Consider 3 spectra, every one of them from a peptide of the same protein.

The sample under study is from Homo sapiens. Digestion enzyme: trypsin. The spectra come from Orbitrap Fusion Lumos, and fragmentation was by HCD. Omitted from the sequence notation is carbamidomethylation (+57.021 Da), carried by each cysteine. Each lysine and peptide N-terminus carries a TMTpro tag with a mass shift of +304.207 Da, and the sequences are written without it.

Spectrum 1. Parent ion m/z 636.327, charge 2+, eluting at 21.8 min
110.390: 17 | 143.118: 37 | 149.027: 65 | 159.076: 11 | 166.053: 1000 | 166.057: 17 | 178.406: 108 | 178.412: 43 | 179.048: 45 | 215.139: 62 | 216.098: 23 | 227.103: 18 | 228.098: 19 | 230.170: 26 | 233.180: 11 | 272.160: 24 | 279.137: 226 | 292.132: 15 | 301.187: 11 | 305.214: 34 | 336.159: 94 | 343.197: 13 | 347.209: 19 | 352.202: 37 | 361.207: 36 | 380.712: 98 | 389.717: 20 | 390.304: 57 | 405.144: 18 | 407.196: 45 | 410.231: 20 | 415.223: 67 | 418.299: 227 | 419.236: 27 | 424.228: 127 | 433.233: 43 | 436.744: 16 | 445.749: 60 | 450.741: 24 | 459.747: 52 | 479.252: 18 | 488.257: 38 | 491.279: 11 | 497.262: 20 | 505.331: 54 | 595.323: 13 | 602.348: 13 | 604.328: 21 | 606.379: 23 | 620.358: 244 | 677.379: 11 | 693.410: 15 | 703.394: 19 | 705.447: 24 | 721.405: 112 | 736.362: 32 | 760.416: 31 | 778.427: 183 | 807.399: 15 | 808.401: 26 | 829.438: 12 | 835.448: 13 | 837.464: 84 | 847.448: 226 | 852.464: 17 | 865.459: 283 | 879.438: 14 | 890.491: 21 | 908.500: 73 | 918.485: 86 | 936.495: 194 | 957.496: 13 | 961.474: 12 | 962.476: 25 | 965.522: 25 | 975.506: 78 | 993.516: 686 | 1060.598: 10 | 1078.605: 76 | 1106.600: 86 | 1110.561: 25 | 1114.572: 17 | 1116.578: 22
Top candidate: ISDTGSAGLM[+15.9949]
How sure: very high
Could also be: none found
Annotated peaks:
| m/z | ion |
|---|---|
| 159.076 | TG internal |
| 166.053 | y1 |
| 215.139 | y2-CH4SO |
| 216.098 | GSA internal |
| 272.160 | y3-CH4SO |
| 279.137 | y2 |
| 305.214 | tag ion |
| 336.159 | y3 |
| 343.197 | y4-CH4SO |
| 390.304 | a1 |
| 407.196 | y4 |
| 418.299 | b1 |
| 505.331 | b2 |
| 602.348 | b3-H2O |
| 604.328 | precursor-CH4SO++ |
| 620.358 | b3 |
| 693.410 | a4 |
| 703.394 | b4-H2O |
| 721.405 | b4 |
| 760.416 | b5-H2O |
| 778.427 | b5 |
| 837.464 | a6 |
| 847.448 | b6-H2O |
| 865.459 | b6 |
| 908.500 | a7 |
| 918.485 | b7-H2O |
| 936.495 | b7 |
| 965.522 | a8 |
| 975.506 | b8-H2O |
| 993.516 | b8 |
| 1078.605 | a9 |
| 1106.600 | b9 |

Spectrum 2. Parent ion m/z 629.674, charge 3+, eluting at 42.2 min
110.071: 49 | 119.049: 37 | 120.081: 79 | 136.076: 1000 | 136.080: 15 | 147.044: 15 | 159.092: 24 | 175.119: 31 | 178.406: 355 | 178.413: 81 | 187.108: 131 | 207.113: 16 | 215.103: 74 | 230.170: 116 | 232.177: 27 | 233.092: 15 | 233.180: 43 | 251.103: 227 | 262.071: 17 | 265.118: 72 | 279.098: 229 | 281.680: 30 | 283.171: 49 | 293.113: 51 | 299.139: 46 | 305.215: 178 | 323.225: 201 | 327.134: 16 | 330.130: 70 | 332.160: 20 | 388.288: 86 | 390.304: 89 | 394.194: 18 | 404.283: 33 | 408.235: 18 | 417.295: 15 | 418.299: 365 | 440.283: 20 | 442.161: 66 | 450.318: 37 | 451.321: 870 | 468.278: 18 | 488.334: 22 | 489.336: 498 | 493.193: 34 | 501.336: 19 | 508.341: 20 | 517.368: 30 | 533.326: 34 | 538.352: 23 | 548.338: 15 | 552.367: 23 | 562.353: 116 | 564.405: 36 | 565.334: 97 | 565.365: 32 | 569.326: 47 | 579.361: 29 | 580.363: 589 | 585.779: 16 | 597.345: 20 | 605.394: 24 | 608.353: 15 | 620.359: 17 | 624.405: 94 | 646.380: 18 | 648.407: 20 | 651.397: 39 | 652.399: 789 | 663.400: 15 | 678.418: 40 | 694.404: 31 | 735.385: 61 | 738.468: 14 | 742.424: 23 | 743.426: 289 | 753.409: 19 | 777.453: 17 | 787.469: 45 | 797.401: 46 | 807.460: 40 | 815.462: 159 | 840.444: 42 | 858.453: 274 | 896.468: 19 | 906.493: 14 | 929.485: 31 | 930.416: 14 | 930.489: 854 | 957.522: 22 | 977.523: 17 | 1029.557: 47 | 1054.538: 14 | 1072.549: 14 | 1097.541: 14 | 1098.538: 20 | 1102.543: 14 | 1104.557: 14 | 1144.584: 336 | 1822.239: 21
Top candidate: IAYYDVDYEK
How sure: very high
Could also be: none found
Annotated peaks:
| m/z | ion |
|---|---|
| 136.076 | Y immonium |
| 187.108 | DV-CO internal |
| 215.103 | DV internal |
| 251.103 | YD-CO internal |
| 265.118 | YE-CO internal |
| 279.098 | YD internal |
| 281.680 | y2-H2O++ |
| 293.113 | YE internal |
| 299.139 | YY-CO internal |
| 305.215 | tag ion |
| 327.134 | YY internal |
| 330.130 | DVD internal |
| 390.304 | a1 |
| 418.299 | b1 |
| 442.161 | YYD internal |
| 451.321 | y1 |
| 489.336 | b2 |
| 493.193 | YDVD internal |
| 562.353 | y2-H2O |
| 580.363 | y2 |
| 624.405 | a3 |
| 652.399 | b3 |
| 743.426 | y3 |
| 787.469 | a4 |
| 815.462 | b4 |
| 840.444 | y4-H2O |
| 858.453 | y4 |
| 930.489 | b5 |
| 957.522 | y5 |
| 1029.557 | b6 |
| 1054.538 | y6-H2O |
| 1072.549 | y6 |
| 1144.584 | b7 |

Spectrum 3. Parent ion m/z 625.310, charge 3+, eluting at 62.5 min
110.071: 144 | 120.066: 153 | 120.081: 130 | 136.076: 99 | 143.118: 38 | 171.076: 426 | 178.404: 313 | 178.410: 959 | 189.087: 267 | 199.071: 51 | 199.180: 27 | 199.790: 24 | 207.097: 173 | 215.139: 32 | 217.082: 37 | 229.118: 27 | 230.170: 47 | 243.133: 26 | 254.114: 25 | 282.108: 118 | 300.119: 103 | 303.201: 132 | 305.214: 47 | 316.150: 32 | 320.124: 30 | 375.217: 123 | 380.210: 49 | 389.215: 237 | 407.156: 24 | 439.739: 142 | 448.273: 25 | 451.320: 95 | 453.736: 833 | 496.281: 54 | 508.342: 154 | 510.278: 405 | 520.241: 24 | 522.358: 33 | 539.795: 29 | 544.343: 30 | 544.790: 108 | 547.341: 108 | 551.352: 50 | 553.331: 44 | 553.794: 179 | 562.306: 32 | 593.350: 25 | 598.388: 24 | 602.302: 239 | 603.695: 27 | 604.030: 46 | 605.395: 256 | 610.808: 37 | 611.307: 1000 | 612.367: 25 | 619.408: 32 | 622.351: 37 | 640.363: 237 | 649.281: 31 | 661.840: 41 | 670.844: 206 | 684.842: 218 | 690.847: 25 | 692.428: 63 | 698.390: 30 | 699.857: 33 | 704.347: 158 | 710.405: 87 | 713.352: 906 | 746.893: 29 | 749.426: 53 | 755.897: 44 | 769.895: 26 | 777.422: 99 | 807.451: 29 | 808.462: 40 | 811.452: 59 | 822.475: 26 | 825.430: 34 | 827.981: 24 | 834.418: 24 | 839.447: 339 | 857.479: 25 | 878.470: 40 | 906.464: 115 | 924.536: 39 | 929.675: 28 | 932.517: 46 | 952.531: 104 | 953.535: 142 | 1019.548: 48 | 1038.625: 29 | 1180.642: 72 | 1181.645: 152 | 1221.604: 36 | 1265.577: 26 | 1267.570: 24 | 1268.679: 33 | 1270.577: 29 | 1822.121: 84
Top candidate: TFSHELSDFGLEST
How sure: very high
Could also be: none found
Annotated peaks:
| m/z | ion |
|---|---|
| 110.071 | H immonium |
| 120.066 | y1 |
| 120.081 | F immonium |
| 189.087 | y2-H2O |
| 199.071 | ES-H2O internal |
| 207.097 | y2 |
| 215.139 | EL-CO internal |
| 217.082 | ES internal |
| 243.133 | EL internal |
| 305.214 | tag ion |
| 316.150 | LSD internal |
| 320.124 | DFG internal |
| 380.210 | b4-H2O++ |
| 389.215 | b4++ |
| 407.156 | SDFG internal |
| 453.736 | b5++ |
| 510.278 | b6++ |
| 544.790 | b7-H2O++ |
| 553.331 | b2 |
| 553.794 | b7++ |
| 602.302 | b8-H2O++ |
| 611.307 | b8++ |
| 612.367 | a3 |
| 622.351 | b3-H2O |
| 640.363 | b3 |
| 684.842 | b9++ |
| 704.347 | b10-H2O++ |
| 713.352 | b10++ |
| 749.426 | a4 |
| 769.895 | b11++ |
| 777.422 | b4 |
| 834.418 | b12++ |
| 878.470 | a5 |
| 906.464 | b5 |
| 1019.548 | b6 |
| 1221.604 | b8 |

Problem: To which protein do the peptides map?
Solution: Protein disulfide-isomerase A3 (PDIA3, P30101).

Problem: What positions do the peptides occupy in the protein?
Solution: ISDTGSAGLM (39-48), IAYYDVDYEK (262-271), TFSHELSDFGLEST (306-319).

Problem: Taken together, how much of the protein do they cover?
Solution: The peptides cover 34 of the 505 residues, i.e. 7%.